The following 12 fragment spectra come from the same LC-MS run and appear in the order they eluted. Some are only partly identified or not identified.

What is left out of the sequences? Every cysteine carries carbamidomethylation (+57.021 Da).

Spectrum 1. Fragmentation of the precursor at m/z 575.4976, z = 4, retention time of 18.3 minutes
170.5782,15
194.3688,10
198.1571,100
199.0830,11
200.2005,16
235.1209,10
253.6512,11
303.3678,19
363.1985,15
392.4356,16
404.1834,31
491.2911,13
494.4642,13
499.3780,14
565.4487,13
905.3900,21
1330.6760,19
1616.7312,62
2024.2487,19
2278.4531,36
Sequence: unknown

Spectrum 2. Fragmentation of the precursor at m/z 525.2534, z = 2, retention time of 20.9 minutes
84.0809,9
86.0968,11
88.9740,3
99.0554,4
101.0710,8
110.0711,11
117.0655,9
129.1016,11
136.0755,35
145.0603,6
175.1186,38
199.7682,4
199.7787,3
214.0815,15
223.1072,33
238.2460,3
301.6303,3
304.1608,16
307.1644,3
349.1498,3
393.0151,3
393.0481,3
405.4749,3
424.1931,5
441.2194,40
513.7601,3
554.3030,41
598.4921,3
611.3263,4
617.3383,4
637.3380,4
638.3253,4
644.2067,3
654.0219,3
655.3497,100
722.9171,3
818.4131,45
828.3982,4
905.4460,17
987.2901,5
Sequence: GSSYTLHER (99%)
Calculated mass: 1048.4938 Da
Fragment assignments:
84.0809,9 [?]
86.0968,11 [imm(L/I)]
88.9740,3 [?]
99.0554,4 [?]
101.0710,8 [?]
110.0711,11 [imm(H)]
117.0655,9 [a_2]
129.1016,11 [?]
136.0755,35 [imm(Y)]
145.0603,6 [b_2]
175.1186,38 [y_1]
199.7682,4 [?]
199.7787,3 [?]
214.0815,15 [b_3-H2O]
223.1072,33 [?]
238.2460,3 [?]
301.6303,3 [?]
304.1608,16 [y_2]
307.1644,3 [?]
349.1498,3 [?]
393.0151,3 [?]
393.0481,3 [?]
405.4749,3 [?]
424.1931,5 [y_3-NH3]
441.2194,40 [y_3]
513.7601,3 [?]
554.3030,41 [y_4]
598.4921,3 [?]
611.3263,4 [?]
617.3383,4 [?]
637.3380,4 [y_5-H2O]
638.3253,4 [y_5-NH3]
644.2067,3 [?]
654.0219,3 [?]
655.3497,100 [y_5]
722.9171,3 [?]
818.4131,45 [y_6]
828.3982,4 [?]
905.4460,17 [y_7]
987.2901,5 [?]

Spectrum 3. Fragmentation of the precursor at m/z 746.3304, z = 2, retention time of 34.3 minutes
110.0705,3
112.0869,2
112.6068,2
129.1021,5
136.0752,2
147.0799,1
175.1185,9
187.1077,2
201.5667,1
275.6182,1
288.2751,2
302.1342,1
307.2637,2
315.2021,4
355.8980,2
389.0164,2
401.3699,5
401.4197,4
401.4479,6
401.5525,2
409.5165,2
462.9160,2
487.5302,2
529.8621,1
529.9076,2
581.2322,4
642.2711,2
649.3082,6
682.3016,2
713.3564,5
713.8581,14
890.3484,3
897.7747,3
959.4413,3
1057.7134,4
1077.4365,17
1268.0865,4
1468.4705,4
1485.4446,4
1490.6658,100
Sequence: not identified

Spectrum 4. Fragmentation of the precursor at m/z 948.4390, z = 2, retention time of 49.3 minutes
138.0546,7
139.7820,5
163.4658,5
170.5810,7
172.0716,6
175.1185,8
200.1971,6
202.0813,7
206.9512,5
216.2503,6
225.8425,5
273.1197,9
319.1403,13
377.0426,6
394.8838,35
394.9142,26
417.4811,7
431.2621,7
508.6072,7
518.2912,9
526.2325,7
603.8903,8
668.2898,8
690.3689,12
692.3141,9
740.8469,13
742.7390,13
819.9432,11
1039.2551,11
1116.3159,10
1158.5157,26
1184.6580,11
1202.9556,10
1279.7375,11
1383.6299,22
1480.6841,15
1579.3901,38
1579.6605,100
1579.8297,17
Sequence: NGFPPPQGPYYCSVGAGK (90%)
Calculated mass: 1894.8672 Da
Fragment assignments:
138.0546,7 [?]
139.7820,5 [?]
163.4658,5 [?]
170.5810,7 [?]
172.0716,6 [b_2]
175.1185,8 [?]
200.1971,6 [?]
202.0813,7 [?]
206.9512,5 [?]
216.2503,6 [?]
225.8425,5 [?]
273.1197,9 [?]
319.1403,13 [b_3]
377.0426,6 [?]
394.8838,35 [?]
394.9142,26 [?]
417.4811,7 [?]
431.2621,7 [y_5]
508.6072,7 [?]
518.2912,9 [y_6]
526.2325,7 [?]
603.8903,8 [?]
668.2898,8 [?]
690.3689,12 [?]
692.3141,9 [y_13^2]
740.8469,13 [y_14^2]
742.7390,13 [?]
819.9432,11 [?]
1039.2551,11 [?]
1116.3159,10 [?]
1158.5157,26 [y_11]
1184.6580,11 [?]
1202.9556,10 [?]
1279.7375,11 [?]
1383.6299,22 [y_13]
1480.6841,15 [y_14]
1579.3901,38 [?]
1579.6605,100 [?]
1579.8297,17 [?]

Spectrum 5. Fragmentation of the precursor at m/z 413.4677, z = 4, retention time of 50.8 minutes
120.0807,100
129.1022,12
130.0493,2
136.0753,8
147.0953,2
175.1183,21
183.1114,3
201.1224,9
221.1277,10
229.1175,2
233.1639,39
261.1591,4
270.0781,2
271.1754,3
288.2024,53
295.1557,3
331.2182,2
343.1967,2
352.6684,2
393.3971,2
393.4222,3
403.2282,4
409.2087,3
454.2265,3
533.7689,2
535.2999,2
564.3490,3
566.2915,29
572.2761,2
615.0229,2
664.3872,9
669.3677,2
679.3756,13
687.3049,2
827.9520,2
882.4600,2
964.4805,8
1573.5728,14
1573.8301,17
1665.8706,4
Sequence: no peptide assigned

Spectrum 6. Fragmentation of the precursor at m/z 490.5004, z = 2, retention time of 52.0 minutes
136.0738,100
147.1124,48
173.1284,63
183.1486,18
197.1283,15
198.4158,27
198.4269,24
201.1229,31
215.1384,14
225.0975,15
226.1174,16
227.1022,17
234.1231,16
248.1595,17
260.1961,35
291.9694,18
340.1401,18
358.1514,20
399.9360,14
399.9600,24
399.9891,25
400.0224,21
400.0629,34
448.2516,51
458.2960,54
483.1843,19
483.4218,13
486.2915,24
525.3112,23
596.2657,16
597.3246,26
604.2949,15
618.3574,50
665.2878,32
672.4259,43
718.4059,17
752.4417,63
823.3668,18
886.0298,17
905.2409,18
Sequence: not identified

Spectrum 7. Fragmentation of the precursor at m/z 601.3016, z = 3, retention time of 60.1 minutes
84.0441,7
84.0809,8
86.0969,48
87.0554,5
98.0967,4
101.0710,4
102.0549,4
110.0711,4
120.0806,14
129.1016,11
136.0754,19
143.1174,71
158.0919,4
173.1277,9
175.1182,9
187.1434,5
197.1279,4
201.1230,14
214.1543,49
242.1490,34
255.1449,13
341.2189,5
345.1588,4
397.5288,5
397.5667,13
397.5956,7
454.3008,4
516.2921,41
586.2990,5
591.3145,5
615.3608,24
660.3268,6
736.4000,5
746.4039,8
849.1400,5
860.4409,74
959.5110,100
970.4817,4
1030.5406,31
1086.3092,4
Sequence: unknown

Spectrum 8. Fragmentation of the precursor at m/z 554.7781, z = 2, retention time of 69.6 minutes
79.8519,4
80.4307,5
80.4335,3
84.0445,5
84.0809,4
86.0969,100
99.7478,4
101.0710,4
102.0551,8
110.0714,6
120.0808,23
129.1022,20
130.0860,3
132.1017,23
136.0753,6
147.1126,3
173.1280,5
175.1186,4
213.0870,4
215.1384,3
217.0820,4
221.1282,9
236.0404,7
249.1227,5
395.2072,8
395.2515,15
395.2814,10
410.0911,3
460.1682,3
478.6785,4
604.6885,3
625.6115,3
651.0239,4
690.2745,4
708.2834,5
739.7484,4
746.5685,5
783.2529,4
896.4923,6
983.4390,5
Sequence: TFTDNELGVL (60%) / something unlisted (40%)
Fragment assignments:
79.8519,4 [?]
80.4307,5 [?]
80.4335,3 [?]
84.0445,5 [imm(E-H2O)]
84.0809,4 [?]
86.0969,100 [imm(L/I)]
99.7478,4 [?]
101.0710,4 [?]
102.0551,8 [imm(E)]
110.0714,6 [?]
120.0808,23 [imm(F)]
129.1022,20 [?]
130.0860,3 [?]
132.1017,23 [y_1]
136.0753,6 [?]
147.1126,3 [?]
173.1280,5 [?]
175.1186,4 [?]
213.0870,4 [?]
215.1384,3 [?]
217.0820,4 [TD internal]
221.1282,9 [a_2]
236.0404,7 [?]
249.1227,5 [b_2]
395.2072,8 [?]
395.2515,15 [?]
395.2814,10 [?]
410.0911,3 [?]
460.1682,3 [TDNE internal]
478.6785,4 [?]
604.6885,3 [?]
625.6115,3 [?]
651.0239,4 [?]
690.2745,4 [b_6-H2O]
708.2834,5 [b_6]
739.7484,4 [?]
746.5685,5 [?]
783.2529,4 [?]
896.4923,6 [?]
983.4390,5 [?]

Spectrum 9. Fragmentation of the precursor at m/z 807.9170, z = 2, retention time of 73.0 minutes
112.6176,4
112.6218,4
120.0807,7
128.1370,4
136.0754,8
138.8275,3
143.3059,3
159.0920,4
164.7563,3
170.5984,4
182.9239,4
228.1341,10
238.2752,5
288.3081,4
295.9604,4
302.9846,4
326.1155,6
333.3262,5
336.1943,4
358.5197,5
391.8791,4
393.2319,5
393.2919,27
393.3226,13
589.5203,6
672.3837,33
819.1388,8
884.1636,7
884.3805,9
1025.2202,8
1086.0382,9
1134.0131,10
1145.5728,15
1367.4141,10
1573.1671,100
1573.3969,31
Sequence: INELDMNIPLWTR (90%)
Calculated mass: 1613.8236 Da
Fragment assignments:
112.6176,4 [?]
112.6218,4 [?]
120.0807,7 [?]
128.1370,4 [?]
136.0754,8 [?]
138.8275,3 [?]
143.3059,3 [?]
159.0920,4 [imm(W)]
164.7563,3 [?]
170.5984,4 [?]
182.9239,4 [?]
228.1341,10 [b_2]
238.2752,5 [?]
288.3081,4 [?]
295.9604,4 [?]
302.9846,4 [?]
326.1155,6 [?]
333.3262,5 [?]
336.1943,4 [?]
358.5197,5 [?]
391.8791,4 [?]
393.2319,5 [y_6^2]
393.2919,27 [?]
393.3226,13 [?]
589.5203,6 [?]
672.3837,33 [y_5]
819.1388,8 [?]
884.1636,7 [?]
884.3805,9 [?]
1025.2202,8 [?]
1086.0382,9 [?]
1134.0131,10 [?]
1145.5728,15 [y_9]
1367.4141,10 [?]
1573.1671,100 [?]
1573.3969,31 [?]

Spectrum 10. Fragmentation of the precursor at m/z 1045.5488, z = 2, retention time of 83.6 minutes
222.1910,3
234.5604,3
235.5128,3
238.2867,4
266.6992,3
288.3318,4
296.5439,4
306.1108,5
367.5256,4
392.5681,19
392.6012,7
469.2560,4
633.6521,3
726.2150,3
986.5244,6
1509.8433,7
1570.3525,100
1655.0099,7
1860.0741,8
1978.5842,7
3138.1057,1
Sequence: none found

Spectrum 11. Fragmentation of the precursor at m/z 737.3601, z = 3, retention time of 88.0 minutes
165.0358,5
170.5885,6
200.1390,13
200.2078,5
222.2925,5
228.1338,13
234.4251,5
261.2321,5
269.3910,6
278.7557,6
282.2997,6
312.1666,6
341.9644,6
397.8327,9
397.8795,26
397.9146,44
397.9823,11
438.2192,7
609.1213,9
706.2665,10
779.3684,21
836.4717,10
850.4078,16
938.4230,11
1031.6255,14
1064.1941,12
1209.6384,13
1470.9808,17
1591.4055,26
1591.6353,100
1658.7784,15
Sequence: NIDKFINEASDLAGDFGNAAK (60%) / something unlisted (40%)
Fragment assignments:
165.0358,5 [?]
170.5885,6 [?]
200.1390,13 [a_2]
200.2078,5 [?]
222.2925,5 [?]
228.1338,13 [b_2]
234.4251,5 [?]
261.2321,5 [?]
269.3910,6 [?]
278.7557,6 [?]
282.2997,6 [?]
312.1666,6 [?]
341.9644,6 [?]
397.8327,9 [?]
397.8795,26 [?]
397.9146,44 [?]
397.9823,11 [?]
438.2192,7 [?]
609.1213,9 [?]
706.2665,10 [?]
779.3684,21 [y_8]
836.4717,10 [?]
850.4078,16 [y_9]
938.4230,11 [?]
1031.6255,14 [?]
1064.1941,12 [?]
1209.6384,13 [?]
1470.9808,17 [?]
1591.4055,26 [?]
1591.6353,100 [?]
1658.7784,15 [?]

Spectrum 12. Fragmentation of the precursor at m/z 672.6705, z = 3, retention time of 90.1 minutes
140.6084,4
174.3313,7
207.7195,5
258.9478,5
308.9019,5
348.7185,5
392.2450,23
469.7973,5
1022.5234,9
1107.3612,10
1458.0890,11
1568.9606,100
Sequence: unassigned

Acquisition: The biological source of the sample is Schistosoma mansoni. Peptides were generated by digestion with trypsin. MS/MS acquired on Q Exactive HF.